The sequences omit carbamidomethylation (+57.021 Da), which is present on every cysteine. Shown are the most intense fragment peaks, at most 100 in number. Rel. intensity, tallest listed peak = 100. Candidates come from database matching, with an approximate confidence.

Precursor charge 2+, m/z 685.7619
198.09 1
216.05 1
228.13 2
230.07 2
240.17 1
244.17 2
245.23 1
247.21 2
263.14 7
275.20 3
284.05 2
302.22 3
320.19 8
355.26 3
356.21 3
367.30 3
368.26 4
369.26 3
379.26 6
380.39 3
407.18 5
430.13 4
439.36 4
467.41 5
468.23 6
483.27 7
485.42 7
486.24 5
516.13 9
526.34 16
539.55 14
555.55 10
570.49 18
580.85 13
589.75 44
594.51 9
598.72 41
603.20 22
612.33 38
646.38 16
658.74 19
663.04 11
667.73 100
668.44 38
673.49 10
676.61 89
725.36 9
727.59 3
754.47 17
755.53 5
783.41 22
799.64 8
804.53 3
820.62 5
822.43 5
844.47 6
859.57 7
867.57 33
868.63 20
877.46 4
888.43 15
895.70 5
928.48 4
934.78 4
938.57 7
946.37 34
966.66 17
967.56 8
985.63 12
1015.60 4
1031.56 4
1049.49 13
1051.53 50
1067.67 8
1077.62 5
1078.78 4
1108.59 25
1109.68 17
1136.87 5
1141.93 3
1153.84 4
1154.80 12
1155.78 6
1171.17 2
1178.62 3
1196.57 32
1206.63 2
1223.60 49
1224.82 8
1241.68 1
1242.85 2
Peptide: SSSYYHYYGDE
Reliability: 99%
Mass error: -0.5 ppm
Explained intensity: 44%
Cleavages seen: 9 of 10
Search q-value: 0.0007
Source protein: non-specific protein-tyrosine kinase (capB, A0A0H3K5M2)
Residues: 221-231
Observed mass: 1369.509 Da
Order taken from the database: none
Assigned peaks:
m/z 244.17: b3-H2O
m/z 263.14: y2
m/z 302.22: y3-H2O
m/z 320.19: y3
m/z 407.18: b4-H2O
m/z 483.27: y4
m/z 526.34: b8^2+
m/z 555.55: y8^2+
m/z 598.72: y9^2+
m/z 612.33: b10^2+
m/z 646.38: y5
m/z 676.61: parent-H2O^2+
m/z 725.36: b6
m/z 783.41: y6
m/z 888.43: b7
m/z 928.48: y7-H2O
m/z 946.37: y7
m/z 1051.53: b8
m/z 1108.59: b9
m/z 1109.68: b9 M+1
m/z 1178.62: y9-H2O
m/z 1196.57: y9
m/z 1223.60: b10

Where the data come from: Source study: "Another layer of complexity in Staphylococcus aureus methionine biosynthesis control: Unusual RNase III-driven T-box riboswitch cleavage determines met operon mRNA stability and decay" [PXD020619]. The sample was obtained from Staphylococcus aureus subsp. aureus str. Newman. Experimental condition: strain: Newman; material: cells; medium: chemically defined medium without methionine; treatment: methionine addition after methionine deprivation; dose: 10 mM methionine. Peptides were produced with trypsin as the protease. Fragment tolerance: 0.5 m/z.